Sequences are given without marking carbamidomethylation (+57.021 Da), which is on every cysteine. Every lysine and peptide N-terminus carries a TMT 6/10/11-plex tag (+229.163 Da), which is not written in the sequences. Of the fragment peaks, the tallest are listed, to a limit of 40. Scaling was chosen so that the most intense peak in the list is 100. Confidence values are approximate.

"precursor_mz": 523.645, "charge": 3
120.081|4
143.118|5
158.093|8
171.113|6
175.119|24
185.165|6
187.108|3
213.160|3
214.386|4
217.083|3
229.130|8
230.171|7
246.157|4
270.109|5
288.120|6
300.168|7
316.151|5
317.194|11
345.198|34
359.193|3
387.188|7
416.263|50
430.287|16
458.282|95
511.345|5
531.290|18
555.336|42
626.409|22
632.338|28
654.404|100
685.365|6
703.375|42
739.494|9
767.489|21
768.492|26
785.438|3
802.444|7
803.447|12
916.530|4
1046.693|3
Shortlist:
1) DIPVLVATDVAAR (secure)
Modified residues: only the fixed ones
Elemental formula: C67[13C]4H122N17[15N]O21
Matched intensity: 90%
Backbone bonds with an ion: 12 of 12
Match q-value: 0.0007
Protein match: ATP-dependent RNA helicase DDX42 (DDX42, Q86XP3)
Residues: 548-560
Residues the ladder does not order: none
Peaks accounted for: 143.118 int VA-CO, 158.093 y1-NH3, 171.113 int VA, 175.119 y1, 185.165 int VL-CO, 213.160 int VL, 217.083 int TD, 229.130 y2-NH3, 230.171 intact tag, 246.157 y2, 270.109 int ATD-H2O, 288.120 int ATD, 300.168 y3-NH3, 316.151 int TDV, 317.194 y3, 345.198 b1, 387.188 int VATD, 416.263 y4, 430.287 a2, 458.282 b2, 531.290 y5, 555.336 b3, 626.409 a4, 632.338 y6, 654.404 b4, 685.365 y7-H2O, 703.375 y7, 739.494 a5, 767.489 b5, 802.444 y8

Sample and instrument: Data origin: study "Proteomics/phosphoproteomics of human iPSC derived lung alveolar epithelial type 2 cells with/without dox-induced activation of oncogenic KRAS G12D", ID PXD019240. Sample species: Homo sapiens. Experimental condition: strain: iPSC line with NKX2-1 GFP and SFTPC tdTomato reporters; material: iPSC-derived alveolar epithelial type 2 cells; genotype: doxycycline-inducible KRAS G12D in AAVS1; extract: whole proteome; tmt mix: doxycycline vs vehicle. The digesting enzyme was trypsin. Data acquired on Q Exactive HF-X. Fragment m/z values are singly charged equivalents where a charge could be assigned, and as recorded otherwise.